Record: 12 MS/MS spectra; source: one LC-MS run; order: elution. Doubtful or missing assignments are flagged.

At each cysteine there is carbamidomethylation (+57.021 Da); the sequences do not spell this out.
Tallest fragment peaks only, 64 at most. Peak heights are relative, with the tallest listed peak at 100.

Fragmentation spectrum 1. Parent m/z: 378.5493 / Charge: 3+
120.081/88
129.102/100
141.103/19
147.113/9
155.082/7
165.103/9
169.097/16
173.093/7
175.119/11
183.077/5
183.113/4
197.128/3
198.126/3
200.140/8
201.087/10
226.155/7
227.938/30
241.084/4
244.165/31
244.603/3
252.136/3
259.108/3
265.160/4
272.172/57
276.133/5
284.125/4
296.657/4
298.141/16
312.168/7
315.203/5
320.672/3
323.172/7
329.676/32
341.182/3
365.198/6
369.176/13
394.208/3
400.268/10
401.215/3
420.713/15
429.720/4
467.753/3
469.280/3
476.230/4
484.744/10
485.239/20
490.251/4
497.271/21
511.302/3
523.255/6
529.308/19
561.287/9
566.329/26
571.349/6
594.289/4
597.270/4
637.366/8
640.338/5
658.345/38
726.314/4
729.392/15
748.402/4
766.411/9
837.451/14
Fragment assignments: 129.102 y1-H2O | 147.113 y1 | 183.113 b2-NH3 | 200.140 b2 | 226.155 y2-H2O | 244.165 y2 | 315.203 y3 | 401.215 b9-H2O(2+) | 467.753 y10(2+) | 469.280 y5 | 497.271 b5 | 566.329 y6 | 637.366 y7 | 748.402 b8 | 766.411 y8 | 837.451 y9
Likeliest peptide: AKPAEAPT[Dehydrated]AAPK
Assignment confidence: very likely, 85%
Molecular formula: C51H84N14O15; Error: +1.8 ppm; Cleavages seen: 10 of 11; Protein match: Dihydrolipoyllysine-residue succinyltransferase component of 2-oxoglutarate dehydrogenase complex, mitochondrial (DLST, G5C1L8)

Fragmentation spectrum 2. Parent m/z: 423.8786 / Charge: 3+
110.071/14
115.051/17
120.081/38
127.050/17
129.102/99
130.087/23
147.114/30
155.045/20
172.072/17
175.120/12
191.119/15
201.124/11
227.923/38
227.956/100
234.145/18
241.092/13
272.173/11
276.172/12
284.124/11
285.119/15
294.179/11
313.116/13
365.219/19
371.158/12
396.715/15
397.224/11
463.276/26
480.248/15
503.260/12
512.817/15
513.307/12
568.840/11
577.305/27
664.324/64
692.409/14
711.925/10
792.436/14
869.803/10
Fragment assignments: 120.081 imm F | 129.102 y1-H2O | 130.087 y1-NH3 | 147.114 y1 | 155.045 b2-NH3 | 172.072 b2 | 241.092 b3-H2O | 276.172 y2-H2O | 284.124 internal-PDA | 294.179 y2 | 313.116 b4-NH3 | 365.219 y3 | 371.158 internal-SPDA | 396.715 y7(2+) | 480.248 y4 | 577.305 y5 | 664.324 y6 | 792.436 y7
Likeliest peptide: GNSAFKSPDAFK as its M+1 isotope
Assignment confidence: very likely, 90%
Molecular formula: C57H85N15O18; Cleavages seen: 8 of 11

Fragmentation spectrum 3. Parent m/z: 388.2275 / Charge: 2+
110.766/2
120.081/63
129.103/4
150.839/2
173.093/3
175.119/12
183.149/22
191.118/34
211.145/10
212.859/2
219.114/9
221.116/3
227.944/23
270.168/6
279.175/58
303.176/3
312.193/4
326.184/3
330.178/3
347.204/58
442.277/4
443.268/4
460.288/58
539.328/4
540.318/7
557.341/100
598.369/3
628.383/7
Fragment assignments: 120.081 imm F | 173.093 internal-TA | 175.119 y1 | 183.149 internal-PL-CO | 191.118 a2 | 211.145 internal-PL | 219.114 b2 | 270.168 y5-H2O(2+) | 279.175 y5(2+) | 312.193 internal-PLT | 330.178 y3-NH3 | 347.204 y3 | 442.277 y4-H2O | 460.288 y4 | 539.328 y5-H2O | 540.318 y5-NH3 | 557.341 y5 | 628.383 y6
Likeliest peptide: FAPLTAR
Assignment confidence: near certain, 99%
Molecular formula: C36H58N10O9; Error: +2.1 ppm; Cleavages seen: 5 of 6; Peptide ends: one end was not made by the enzyme

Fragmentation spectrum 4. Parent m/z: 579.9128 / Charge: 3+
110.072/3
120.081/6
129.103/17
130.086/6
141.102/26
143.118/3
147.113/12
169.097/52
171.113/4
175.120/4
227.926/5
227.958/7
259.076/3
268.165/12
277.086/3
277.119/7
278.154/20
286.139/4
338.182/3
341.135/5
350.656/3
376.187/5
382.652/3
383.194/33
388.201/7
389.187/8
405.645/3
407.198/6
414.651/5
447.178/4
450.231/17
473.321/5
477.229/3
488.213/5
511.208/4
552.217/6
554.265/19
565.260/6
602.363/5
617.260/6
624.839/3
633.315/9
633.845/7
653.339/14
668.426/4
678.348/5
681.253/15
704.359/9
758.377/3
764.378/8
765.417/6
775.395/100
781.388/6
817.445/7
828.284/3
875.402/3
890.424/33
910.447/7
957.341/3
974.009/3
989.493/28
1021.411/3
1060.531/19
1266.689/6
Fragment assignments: 120.081 imm F | 129.103 y1-H2O | 130.086 y1-NH3 | 147.113 y1 | 278.154 y2 | 341.135 b5(2+) | 376.187 internal-VFE | 389.187 b3 | 405.645 b6-H2O(2+) | 407.198 y3 | 414.651 b6(2+) | 552.217 b4 | 554.265 y4 | 653.339 y5 | 681.253 b5 | 764.378 y6-NH3 | 781.388 y6 | 828.284 b6 | 910.447 y7 | 957.341 b7
Likeliest peptide: KMEM[Dioxidation]EM[Oxidation]EQVFEMK
Assignment confidence: toss-up, 60%
Other candidates: KM[Dioxidation]EMEM[Oxidation]EQVFEMK (long shot, 30%)
The fragments leave the site open.

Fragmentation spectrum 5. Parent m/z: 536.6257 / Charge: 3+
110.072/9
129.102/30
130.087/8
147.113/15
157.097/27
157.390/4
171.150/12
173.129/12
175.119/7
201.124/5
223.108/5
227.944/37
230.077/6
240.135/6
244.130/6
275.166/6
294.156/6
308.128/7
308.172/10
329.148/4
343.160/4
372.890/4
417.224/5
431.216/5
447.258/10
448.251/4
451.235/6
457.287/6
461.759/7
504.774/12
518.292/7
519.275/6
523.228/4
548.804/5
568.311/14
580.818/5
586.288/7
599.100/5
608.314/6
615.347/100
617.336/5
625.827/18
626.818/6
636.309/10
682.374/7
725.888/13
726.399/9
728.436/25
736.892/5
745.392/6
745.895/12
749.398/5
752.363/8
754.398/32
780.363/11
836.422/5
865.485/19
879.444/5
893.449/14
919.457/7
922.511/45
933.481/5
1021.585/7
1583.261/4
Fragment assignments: 110.072 imm H | 129.102 a2 | 130.087 y1-NH3 | 147.113 y1 | 157.097 b2 | 173.129 internal-SL-CO | 201.124 internal-SL | 230.077 internal-DN | 244.130 b3 | 294.156 internal-VGH | 308.172 y7(2+) | 329.148 internal-DNV | 343.160 internal-LDN | 431.216 b9-H2O(2+) | 447.258 y5 | 461.759 y10(2+) | 518.292 y6 | 568.311 y12(2+) | 580.818 b12(2+) | 586.288 b6 | 615.347 y7 | 625.827 y13(2+) | 682.374 y14(2+) | 725.888 y15(2+) | 728.436 y8 | 745.392 y16-H2O(2+) | 745.895 y16-NH3(2+) | 754.398 y16(2+) | 865.485 y9 | 879.444 b9 | 922.511 y10 | 1021.585 y11
Likeliest peptide: VGSLDNVGHLPAGGSVK as its M+1 isotope
Assignment confidence: near certain, 99%
Molecular formula: C69H115N21O23; Cleavages seen: 13 of 16

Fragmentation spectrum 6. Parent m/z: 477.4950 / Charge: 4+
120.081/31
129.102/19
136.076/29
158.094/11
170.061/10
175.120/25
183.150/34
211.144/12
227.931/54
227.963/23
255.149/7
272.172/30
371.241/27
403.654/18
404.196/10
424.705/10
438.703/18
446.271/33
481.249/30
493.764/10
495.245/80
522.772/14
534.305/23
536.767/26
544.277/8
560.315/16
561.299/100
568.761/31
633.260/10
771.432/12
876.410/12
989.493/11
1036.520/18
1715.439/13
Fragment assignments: 120.081 imm F | 136.076 imm Y | 158.094 y1-NH3 | 175.120 y1 | 183.150 internal-PL-CO | 211.144 internal-PL | 371.241 y3-H2O | 438.703 b7(2+) | 446.271 y4 | 495.245 b8(2+) | 544.277 y5-NH3 | 561.299 y5 | 568.761 b9(2+) | 771.432 y7 | 876.410 b7 | 989.493 b8
Likeliest peptide: FKHENYGLM[Oxidation]PLN[Deamidated]GTLR
Assignment confidence: very likely, 85%
Molecular formula: C85H131N23O25S; Error: +5.3 ppm; Cleavages seen: 6 of 15; Protein match: Dimethylaniline monooxygenase [N-oxide-forming] 3 (LOC101711325, G5BGT6)

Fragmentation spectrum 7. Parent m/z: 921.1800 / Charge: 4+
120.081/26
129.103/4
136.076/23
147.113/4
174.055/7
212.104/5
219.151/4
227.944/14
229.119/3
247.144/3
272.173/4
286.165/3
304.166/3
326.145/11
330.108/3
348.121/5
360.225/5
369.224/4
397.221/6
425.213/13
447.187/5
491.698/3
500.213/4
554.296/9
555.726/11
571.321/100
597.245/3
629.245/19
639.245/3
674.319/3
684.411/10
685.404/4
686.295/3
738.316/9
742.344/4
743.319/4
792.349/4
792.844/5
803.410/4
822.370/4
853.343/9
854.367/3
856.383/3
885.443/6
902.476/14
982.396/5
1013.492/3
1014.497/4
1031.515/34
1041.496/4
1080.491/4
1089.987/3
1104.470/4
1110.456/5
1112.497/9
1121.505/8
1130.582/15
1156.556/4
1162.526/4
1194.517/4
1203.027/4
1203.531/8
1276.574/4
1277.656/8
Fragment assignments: 120.081 imm F | 129.103 y1-H2O | 136.076 imm Y | 147.113 y1 | 212.104 internal-PN | 219.151 internal-FV-CO | 229.119 internal-EV | 247.144 internal-FV | 491.698 b8(2+) | 555.726 b9(2+) | 629.245 b10(2+) | 639.245 b5 | 738.316 b6 | 792.349 b13(2+) | 792.844 b13(2+)+i | 853.343 b7 | 856.383 b14(2+) | 885.443 y7-NH3 | 902.476 y7 | 982.396 b8 | 1013.492 y8-H2O | 1014.497 y8-NH3 | 1031.515 y8 | 1041.496 y17-NH3(2+) | 1110.456 b9 | 1112.497 b19-H2O(2+) | 1121.505 b19(2+) | 1130.582 y9 | 1156.556 y19(2+) | 1194.517 b20-NH3(2+) | 1203.027 b20(2+) | 1203.531 b20(2+)+i | 1276.574 b21(2+) | 1277.656 y10
Likeliest peptide: M[Dioxidation]SMKEVDEQM[Oxidation]LNVQNKNSSYFVEWIPNNMK
Assignment confidence: long shot, 25%
Other candidates: MSM[Dioxidation]KEVDEQM[Oxidation]LNVQNKNSSYFVEWIPNNMK (long shot, 15%)
The fragments leave the site open.

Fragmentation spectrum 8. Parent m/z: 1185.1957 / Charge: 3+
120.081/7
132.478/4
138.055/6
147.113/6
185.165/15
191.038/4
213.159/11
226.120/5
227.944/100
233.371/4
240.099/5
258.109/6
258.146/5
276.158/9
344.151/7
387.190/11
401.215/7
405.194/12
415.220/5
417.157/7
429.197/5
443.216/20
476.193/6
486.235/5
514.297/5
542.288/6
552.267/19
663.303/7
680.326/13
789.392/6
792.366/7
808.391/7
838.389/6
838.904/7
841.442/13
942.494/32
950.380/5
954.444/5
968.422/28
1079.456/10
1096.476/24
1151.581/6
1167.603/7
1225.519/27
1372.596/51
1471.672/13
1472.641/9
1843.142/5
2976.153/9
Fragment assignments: 120.081 imm F | 147.113 y1 | 185.165 a2 | 213.159 b2 | 226.120 internal-PQ | 240.099 internal-EQ-H2O | 258.109 internal-EQ | 258.146 y2-H2O | 276.158 y2 | 387.190 y3-H2O | 401.215 internal-GKNT | 405.194 y3 | 415.220 a4 | 417.157 internal-QCQ | 443.216 b4 | 476.193 y7-NH3(2+) | 542.288 b5 | 552.267 y4 | 663.303 y5-NH3 | 680.326 y5 | 808.391 y6 | 838.389 b15-H2O(2+) | 841.442 b8 | 942.494 b9 | 968.422 y7 | 1079.456 y8-NH3 | 1096.476 y8 | 1167.603 b11 | 1225.519 y9 | 1372.596 y10 | 1471.672 y11
Likeliest peptide: VLDDVGKNTPQYM[Oxidation]ESMEQVFEQCQQFEEK as its M+1 isotope
Assignment confidence: toss-up, 55%
Other candidates: VLDDVGKNTPQYMESM[Oxidation]EQVFEQCQQFEEK as its M+1 isotope (toss-up, 45%)
The fragments leave the site open.

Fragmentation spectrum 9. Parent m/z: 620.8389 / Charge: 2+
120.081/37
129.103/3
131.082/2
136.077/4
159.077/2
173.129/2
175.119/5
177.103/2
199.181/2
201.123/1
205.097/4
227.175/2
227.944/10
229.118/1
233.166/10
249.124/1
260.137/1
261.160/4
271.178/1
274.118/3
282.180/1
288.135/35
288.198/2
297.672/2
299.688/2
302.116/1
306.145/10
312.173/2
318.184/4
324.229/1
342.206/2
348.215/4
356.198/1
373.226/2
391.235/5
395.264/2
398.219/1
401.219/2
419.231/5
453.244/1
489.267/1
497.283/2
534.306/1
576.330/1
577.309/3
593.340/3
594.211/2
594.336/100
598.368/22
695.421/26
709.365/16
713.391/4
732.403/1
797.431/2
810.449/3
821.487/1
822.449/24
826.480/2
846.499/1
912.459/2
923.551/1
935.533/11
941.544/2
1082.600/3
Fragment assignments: 120.081 imm F | 129.103 y1-H2O | 131.082 a2 | 159.077 b2 | 288.135 b3-H2O | 306.145 b3 | 391.235 a4 | 401.219 b4-H2O | 419.231 b4 | 822.449 y6 | 935.533 y7 | 1082.600 y8
Likeliest peptide: GTFLSNKW[Dioxidation]KK
Assignment confidence: long shot, 25%

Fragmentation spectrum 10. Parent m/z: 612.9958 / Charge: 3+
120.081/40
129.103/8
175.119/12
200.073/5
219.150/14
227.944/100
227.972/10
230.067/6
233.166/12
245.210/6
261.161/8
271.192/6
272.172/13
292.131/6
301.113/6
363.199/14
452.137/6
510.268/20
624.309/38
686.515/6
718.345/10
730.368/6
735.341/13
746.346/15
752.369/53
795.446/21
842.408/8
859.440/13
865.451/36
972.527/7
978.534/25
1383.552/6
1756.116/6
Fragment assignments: 120.081 imm F | 175.119 y1 | 233.166 a2 | 261.161 b2 | 301.113 internal-N[Deamidated]GQ | 363.199 y3 | 510.268 y4 | 624.309 y5 | 735.341 y6-NH3 | 746.346 b7 | 752.369 y6 | 842.408 b8-NH3 | 859.440 b8 | 865.451 y7 | 972.527 b9 | 978.534 y8
Likeliest peptide: LFN[Deamidated]GQQGIIIQNFSTR
Assignment confidence: likely, 75%
Other candidates: LFNGQ[Deamidated]QGIIIQNFSTR (long shot, 10%); LFNGQQ[Deamidated]GIIIQNFSTR (long shot, 10%)
The fragments leave the site open.

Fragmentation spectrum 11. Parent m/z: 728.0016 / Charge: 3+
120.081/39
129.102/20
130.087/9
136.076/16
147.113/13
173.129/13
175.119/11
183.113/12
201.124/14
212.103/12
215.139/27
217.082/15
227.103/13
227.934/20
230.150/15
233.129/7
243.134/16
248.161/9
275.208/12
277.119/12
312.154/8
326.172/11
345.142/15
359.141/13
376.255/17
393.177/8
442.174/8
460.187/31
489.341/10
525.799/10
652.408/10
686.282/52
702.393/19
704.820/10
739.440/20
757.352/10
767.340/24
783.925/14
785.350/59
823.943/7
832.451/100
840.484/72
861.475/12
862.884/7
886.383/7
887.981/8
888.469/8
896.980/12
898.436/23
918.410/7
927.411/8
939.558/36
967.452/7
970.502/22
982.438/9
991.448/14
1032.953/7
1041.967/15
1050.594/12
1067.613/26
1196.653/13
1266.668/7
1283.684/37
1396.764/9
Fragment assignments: 120.081 imm F | 129.102 y1-H2O | 130.087 y1-NH3 | 136.076 imm Y | 147.113 y1 | 173.129 a2 | 183.113 b2-H2O | 201.124 b2 | 230.150 y2-H2O | 248.161 y2 | 312.154 b3-H2O | 862.884 y15(2+) | 918.410 y16-NH3(2+) | 982.438 y17-H2O(2+) | 991.448 y17(2+) | 1032.953 y18-H2O(2+) | 1041.967 y18(2+)
Likeliest peptide: VTEQLIEAISNGDFESYTK, carrying a calcium ion in place of two protons (+37.947 Da) at an undetermined site
Assignment confidence: toss-up, 40%

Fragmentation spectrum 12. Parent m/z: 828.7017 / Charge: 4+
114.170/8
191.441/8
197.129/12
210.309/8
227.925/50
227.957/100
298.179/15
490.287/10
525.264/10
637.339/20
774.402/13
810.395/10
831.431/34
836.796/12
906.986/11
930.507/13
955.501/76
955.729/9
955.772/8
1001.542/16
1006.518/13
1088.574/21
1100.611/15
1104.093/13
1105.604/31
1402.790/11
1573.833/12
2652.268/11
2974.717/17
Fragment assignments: 197.129 internal-PV | 298.179 internal-PVT | 637.339 y20(3+) | 774.402 y7 | 831.431 y8 | 906.986 y19(2+) | 930.507 y9 | 955.501 y20(2+) | 1001.542 y10 | 1088.574 b10-NH3 | 1100.611 y11 | 1104.093 y23(2+) | 1105.604 b10 | 1402.790 b13
Likeliest peptide: QGLN[Deamidated]DRLPPLPVTPGIEGAGEVVAVGEGVADRK
Assignment confidence: likely, 75%
Other candidates: Q[Deamidated]GLNDRLPPLPVTPGIEGAGEVVAVGEGVADRK (long shot, 5%); QGLNDRLPPLPVTPGIEGAGEVVAVGEGVADRK as its M+1 isotope (long shot, 5%)
Either deamidation, or the instrument picked a heavier isotope.
Protein match: Synaptic vesicle membrane protein VAT-1 homolog (Vat1, A0AAX6RFJ1)

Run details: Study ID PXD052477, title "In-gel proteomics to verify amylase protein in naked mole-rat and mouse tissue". The study's record names Mus musculus and Heterocephalus glaber. Sample details: extract: in-gel tryptic digest. Cleaved with trypsin. Acquired on Orbitrap Exploris 480 with HCD.